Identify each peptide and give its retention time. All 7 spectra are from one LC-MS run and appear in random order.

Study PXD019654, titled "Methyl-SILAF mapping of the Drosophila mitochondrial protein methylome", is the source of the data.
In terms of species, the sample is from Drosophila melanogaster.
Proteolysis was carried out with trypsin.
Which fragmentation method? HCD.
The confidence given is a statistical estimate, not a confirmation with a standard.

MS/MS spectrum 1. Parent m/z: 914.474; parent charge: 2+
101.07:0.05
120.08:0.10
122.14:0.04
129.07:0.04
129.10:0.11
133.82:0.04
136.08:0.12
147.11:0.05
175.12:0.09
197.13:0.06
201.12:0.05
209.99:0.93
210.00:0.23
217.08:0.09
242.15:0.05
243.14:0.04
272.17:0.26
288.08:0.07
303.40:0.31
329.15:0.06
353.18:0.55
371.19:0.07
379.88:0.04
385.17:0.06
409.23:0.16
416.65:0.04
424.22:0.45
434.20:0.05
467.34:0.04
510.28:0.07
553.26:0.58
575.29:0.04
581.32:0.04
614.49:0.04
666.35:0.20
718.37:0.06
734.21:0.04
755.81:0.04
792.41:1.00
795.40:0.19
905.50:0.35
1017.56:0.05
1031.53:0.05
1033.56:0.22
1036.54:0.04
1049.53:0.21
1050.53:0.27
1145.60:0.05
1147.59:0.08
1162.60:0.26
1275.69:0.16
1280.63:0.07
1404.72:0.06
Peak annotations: 175.12 y1 +R; 272.17 y2 +P; 409.23 y3 +H; 510.28 y4 +T; 581.32 y5 +A; 792.41 y7 +PN; 905.50 y8 +L; 1033.56 y9 +Q; 1162.60 y10 +E; 1275.69 y11 +L; 1404.72 y12 +E; 353.18 b3 +(pyro)-QLQ; 424.22 b4 +A; 553.26 b5 +E; 666.35 b6 +L; 795.40 b7 +E; 1036.54 b9 +QL; 197.13 a2; 242.15 int(LQ); 243.14 int(EL); 329.15 int(QAE); 371.19 int(LEQ); 101.07 Imm-Q
Candidates, best first:
1. (pyro)-QLQAELEQLPNATHPR: 99%
Eluted at 114.8 min

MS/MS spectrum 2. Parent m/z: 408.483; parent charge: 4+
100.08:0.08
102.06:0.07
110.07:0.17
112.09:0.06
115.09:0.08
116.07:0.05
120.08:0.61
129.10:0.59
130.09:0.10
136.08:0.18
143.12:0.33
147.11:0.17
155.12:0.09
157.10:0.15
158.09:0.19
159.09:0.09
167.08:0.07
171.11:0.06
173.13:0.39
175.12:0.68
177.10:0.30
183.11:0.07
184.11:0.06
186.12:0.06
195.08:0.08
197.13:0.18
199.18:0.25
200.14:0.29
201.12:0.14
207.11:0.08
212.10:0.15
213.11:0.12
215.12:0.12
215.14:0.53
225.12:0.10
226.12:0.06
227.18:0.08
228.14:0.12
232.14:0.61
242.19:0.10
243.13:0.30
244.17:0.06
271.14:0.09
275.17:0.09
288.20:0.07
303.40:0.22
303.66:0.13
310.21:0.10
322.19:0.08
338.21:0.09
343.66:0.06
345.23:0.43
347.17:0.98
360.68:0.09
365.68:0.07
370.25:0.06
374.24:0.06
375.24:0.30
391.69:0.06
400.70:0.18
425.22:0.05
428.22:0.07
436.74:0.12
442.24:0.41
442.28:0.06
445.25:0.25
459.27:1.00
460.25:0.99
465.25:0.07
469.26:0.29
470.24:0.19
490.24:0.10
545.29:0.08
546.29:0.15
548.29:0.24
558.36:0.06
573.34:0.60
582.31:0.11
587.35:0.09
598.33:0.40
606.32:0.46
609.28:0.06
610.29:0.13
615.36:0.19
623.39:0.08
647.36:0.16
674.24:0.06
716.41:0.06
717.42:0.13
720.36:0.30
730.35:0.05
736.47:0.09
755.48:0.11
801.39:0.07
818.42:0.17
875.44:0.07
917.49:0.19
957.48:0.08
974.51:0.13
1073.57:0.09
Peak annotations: 175.12 y1 +R; 232.14 y2 +G; 345.23 y3 +L; 459.27 y4 +N; 615.36 y6 +GV; 129.10 b2++ +KK; 647.36 b5 +ENF; 818.42 b7 +NG; 917.49 b8 +V; 1073.57 b10 +VG; 158.09 y1-NH3; 215.12 y2-NH3; 442.24 y4-NH3; 598.33 y6-NH3; 801.39 b7-NH3; 271.14 int(NGV); 102.06 Imm-E; 112.09 Imm-R-NH3; 120.08 Imm-F
Candidates, best first:
1. KKENFNGVVGVNLGR: 99%
Eluted at 81.3 min

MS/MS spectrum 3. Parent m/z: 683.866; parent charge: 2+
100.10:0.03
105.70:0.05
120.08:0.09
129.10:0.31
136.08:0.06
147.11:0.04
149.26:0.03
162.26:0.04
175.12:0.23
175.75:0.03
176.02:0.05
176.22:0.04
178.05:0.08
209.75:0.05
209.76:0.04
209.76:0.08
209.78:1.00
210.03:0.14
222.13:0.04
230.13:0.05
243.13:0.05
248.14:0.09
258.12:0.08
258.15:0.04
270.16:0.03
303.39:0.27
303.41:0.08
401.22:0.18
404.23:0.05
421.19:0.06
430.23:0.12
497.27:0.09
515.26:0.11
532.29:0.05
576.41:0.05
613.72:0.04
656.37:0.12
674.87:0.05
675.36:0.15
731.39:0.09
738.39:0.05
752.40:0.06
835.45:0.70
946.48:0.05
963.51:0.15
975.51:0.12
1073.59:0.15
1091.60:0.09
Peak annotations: 175.12 y1 +R; 401.22 y3 +PE; 738.39 y6 +SHI; 835.45 y7 +P; 963.51 y8 +Q; 1091.60 y9 +K; 404.23 b3 +QFK; 532.29 b4 +Q; 497.27 y4-NH3; 946.48 y8-NH3; 1073.59 y9-H2O; 258.12 b2-H2O; 515.26 b4-NH3; 248.14 a2; 674.87 precursor-H2O++; 675.36 precursor-NH3++; 120.08 Imm-F
Candidates, best first:
1. QFKQPSHIPER: 99%
Eluted at 55.6 min

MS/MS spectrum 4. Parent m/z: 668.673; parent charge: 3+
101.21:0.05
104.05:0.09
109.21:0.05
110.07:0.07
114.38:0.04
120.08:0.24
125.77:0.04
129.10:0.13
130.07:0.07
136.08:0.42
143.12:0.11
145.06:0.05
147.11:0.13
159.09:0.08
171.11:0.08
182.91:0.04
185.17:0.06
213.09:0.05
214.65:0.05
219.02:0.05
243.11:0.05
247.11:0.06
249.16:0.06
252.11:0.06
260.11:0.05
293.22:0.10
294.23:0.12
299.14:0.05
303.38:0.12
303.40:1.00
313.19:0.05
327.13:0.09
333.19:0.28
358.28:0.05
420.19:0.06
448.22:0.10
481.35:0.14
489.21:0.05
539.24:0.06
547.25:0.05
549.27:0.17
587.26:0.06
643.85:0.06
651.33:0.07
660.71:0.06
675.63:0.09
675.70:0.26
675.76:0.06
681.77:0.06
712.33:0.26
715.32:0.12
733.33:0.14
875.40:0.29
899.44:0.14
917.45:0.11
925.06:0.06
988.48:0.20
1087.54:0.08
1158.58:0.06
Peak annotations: 147.11 y1 +K; 333.19 y2 +W; 448.22 y3 +D; 549.27 y4 +T; 712.33 y5 +Y; 875.40 y6 +Y; 988.48 y7 +L; 1158.58 y9 +AV; 145.06 b2 +SG; 420.19 b5 +AGF; 733.33 b10; 917.45 b12 +LA; 129.10 y1-H2O; 587.26 b8-H2O; 715.32 b10-H2O; 899.44 b12-H2O; 143.12 int(GL-CO); 171.11 int(GL); 299.14 int(YY-CO); 313.19 int(AAGL); 327.13 int(YY); 120.08 Imm-F; 136.08 Imm-Y; 159.09 Imm-W
Candidates, best first:
1. SGAGFGGAAGLAVLYYTDWK: 99%
Eluted at 139.9 min

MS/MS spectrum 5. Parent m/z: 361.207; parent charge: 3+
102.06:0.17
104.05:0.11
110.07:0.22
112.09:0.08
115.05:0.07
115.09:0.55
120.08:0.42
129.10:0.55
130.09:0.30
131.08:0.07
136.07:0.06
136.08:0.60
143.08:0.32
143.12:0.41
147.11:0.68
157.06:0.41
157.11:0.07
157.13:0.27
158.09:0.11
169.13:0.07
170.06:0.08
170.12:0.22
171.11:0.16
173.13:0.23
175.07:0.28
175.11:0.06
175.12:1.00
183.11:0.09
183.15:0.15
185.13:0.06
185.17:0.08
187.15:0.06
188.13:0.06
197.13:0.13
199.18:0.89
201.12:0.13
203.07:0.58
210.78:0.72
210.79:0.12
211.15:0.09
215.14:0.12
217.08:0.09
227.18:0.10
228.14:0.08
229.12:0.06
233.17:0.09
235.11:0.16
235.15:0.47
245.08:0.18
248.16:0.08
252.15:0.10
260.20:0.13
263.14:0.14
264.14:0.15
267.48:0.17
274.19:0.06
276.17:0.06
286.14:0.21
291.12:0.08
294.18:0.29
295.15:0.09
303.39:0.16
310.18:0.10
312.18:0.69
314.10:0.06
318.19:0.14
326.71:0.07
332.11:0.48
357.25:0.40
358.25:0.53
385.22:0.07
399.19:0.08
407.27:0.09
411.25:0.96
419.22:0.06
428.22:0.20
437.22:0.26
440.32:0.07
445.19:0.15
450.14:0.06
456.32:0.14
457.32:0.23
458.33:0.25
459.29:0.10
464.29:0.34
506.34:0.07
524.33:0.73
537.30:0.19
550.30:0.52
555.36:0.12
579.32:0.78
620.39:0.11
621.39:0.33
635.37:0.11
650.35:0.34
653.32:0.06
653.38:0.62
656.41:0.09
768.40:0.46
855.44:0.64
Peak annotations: 175.12 y1 +R; 312.18 y2 +H; 411.25 y3 +V; 524.33 y4 +L; 653.38 y5 +E; 768.40 y6 +D; 855.44 y7 +S; 428.22 y7++; 227.18 b2 +II; 157.11 y1-H2O; 158.09 y1-NH3; 295.15 y2-NH3; 635.37 y5-H2O; 318.19 y5-H2O++; 419.22 y7-H2O++; 199.18 a2; 314.10 int(SDE-H2O); 332.11 int(SDE); 445.19 int(ISDE); 102.06 Imm-E; 110.07 Imm-H; 112.09 Imm-R-NH3
Candidates, best first:
1. IISDELVHR: 99%
Likely interfering peptide: AADGLFK (2+, m/z 361.20): 143.08 b2; 147.11 y1; 294.18 y2; 407.27 y3; 464.29 y4; 579.32 y5; 650.35 y6
Eluted at 72.1 min

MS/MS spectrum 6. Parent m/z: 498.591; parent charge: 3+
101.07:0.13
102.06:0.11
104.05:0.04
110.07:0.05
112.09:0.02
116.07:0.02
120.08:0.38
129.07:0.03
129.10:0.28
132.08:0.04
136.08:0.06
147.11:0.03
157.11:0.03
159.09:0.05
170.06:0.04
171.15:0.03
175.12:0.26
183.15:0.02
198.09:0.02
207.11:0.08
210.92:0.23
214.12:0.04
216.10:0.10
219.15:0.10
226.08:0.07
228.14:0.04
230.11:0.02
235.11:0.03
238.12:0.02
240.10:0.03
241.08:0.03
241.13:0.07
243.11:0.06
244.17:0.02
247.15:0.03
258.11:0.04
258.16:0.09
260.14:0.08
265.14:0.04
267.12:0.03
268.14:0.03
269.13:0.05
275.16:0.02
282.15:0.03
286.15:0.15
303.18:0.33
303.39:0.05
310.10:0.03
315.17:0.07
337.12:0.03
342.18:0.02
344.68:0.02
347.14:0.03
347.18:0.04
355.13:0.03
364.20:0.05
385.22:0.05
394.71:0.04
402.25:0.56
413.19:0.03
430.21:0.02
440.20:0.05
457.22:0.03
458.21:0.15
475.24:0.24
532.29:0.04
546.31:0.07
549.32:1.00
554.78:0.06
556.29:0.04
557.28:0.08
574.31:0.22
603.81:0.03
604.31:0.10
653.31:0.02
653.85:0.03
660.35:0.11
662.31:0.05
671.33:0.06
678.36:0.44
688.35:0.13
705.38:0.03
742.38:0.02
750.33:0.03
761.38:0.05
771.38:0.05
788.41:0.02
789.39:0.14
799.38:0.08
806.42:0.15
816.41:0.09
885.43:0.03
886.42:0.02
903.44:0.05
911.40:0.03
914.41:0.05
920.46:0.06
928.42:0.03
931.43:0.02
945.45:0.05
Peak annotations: 175.12 y1 +R; 303.18 y2 +Q; 402.25 y3 +V; 549.32 y4 +F; 275.16 y4++; 678.36 y5 +E; 806.42 y6 +Q; 920.46 y7 +N; 260.14 b2 +KM; 347.18 b3 +S; 475.24 b4 +Q; 238.12 b4++; 574.31 b5 +V; 688.35 b6 +N; 344.68 b6++; 816.41 b7 +Q; 945.45 b8 +E; 157.11 y1-H2O; 286.15 y2-NH3; 385.22 y3-NH3; 532.29 y4-NH3; 660.35 y5-H2O; 788.41 y6-H2O; 789.39 y6-NH3; 394.71 y6-H2O++; 903.44 y7-NH3; 457.22 b4-H2O; 458.21 b4-NH3; 556.29 b5-H2O; 557.28 b5-NH3; 671.33 b6-NH3; 799.38 b7-NH3; 928.42 b8-NH3; 546.31 a5; 198.09 int(SQ-H2O); 214.12 int(VN); 216.10 int(SQ); 219.15 int(FV-CO); 228.14 int(QV); 230.11 int(QE-CO); 240.10 int(QE-H2O); 243.11 int(NQ); 247.15 int(FV); 258.11 int(QE); 315.17 int(SQV); 342.18 int(QVN); 347.14 int(MSQ); 101.07 Imm-Q; 102.06 Imm-E; 104.05 Imm-M; 112.09 Imm-R-NH3; 120.08 Imm-F
Candidates, best first:
1. KMSQVNQEFVQR: 99%
Eluted at 65.7 min

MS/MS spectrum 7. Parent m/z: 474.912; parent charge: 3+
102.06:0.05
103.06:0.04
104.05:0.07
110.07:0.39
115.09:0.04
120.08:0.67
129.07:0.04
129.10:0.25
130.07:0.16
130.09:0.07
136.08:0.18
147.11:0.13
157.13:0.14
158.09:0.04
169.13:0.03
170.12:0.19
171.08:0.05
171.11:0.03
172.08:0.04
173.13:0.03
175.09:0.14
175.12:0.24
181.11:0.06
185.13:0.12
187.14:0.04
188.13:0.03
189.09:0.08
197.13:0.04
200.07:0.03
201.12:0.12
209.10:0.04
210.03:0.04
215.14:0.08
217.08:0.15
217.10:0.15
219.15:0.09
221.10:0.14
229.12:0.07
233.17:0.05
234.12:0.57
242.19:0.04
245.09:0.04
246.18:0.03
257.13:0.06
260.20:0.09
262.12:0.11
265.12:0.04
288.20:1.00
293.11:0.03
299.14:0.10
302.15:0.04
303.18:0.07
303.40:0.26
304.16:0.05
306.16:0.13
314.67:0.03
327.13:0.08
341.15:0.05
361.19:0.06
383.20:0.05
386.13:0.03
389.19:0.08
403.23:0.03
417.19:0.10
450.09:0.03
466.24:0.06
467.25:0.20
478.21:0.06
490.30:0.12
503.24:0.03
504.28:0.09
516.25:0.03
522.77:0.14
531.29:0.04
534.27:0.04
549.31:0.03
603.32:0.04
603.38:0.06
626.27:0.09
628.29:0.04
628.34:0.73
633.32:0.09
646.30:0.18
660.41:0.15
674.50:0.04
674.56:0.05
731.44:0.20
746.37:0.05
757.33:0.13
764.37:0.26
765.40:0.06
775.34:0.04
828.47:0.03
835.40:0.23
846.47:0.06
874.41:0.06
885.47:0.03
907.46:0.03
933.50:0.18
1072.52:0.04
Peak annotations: 175.12 y1 +R; 288.20 y2 +I; 403.23 y3 +D; 531.29 y4 +Q; 628.34 y5 +P; 314.67 y5++; 765.40 y6 +H; 383.20 y6++; 933.50 y8 +PA; 467.25 y8++; 262.12 b2 +NF; 361.19 b3 +V; 158.09 y1-NH3; 306.16 y5-NH3++; 522.77 y9-H2O++; 245.09 b2-NH3; 234.12 a2; 181.11 int(AH-CO); 201.12 int(VE-CO); 209.10 int(AH); 229.12 int(VE); 341.15 int(PQD); 478.21 int(HPQD); 646.30 int(PAHPQD); 102.06 Imm-E; 110.07 Imm-H; 120.08 Imm-F
Candidates, best first:
1. NFVEPAHPQDIR: 99%
Eluted at 71.8 min